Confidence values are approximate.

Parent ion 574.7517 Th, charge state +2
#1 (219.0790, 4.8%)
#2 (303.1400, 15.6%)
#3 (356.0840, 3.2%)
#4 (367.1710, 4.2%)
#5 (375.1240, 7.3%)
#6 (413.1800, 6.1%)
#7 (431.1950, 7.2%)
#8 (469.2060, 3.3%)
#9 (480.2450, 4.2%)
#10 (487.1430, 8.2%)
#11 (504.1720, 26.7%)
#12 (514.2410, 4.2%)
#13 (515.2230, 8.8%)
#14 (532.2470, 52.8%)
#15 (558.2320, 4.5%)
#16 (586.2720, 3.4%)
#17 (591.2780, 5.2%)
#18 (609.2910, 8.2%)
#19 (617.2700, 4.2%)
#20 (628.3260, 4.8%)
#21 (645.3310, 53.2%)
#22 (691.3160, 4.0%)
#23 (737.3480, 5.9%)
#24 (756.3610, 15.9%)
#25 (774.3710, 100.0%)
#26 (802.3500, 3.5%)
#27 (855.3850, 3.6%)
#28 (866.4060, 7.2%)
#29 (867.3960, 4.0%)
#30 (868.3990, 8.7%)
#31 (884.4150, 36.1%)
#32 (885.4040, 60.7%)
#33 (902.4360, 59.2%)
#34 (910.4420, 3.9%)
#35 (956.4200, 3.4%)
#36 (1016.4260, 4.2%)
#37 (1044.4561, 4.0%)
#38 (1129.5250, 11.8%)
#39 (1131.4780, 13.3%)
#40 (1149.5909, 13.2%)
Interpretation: DMQEITQHF (99%)
Modifications: none
Formula: C49H73N13O17S
Intensity explained: 80%
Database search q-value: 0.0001
Order not fixed by the main ion series: D1-M2, H8-F9
Explained peaks: 303.1400 is y2, 431.1950 is y3, 532.2470 is y4, 645.3310 is y5, 774.3710 is y6, 902.4360 is y7, 375.1240 is b3, 504.1720 is b4, 617.2700 is b5, 514.2410 is y4-H2O, 515.2230 is y4-NH3, 628.3260 is y5-NH3, 756.3610 is y6-H2O, 884.4150 is y7-H2O, 885.4040 is y7-NH3, 1016.4260 is y8-NH3, 487.1430 is b4-NH3, 219.0790 is a2, 367.1710 is internal TQH, 480.2450 is internal ITQH

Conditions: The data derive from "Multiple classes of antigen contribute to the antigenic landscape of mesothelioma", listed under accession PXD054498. The material is from Homo sapiens. Recorded for this sample: material: pleural effusion cells; clinical group: epithelioid malignant pleural mesothelioma; extract: HLA class I peptides (W6/32 immunoprecipitation). Protease: none. Spectra were acquired on Bruker Daltonics timsTOF series.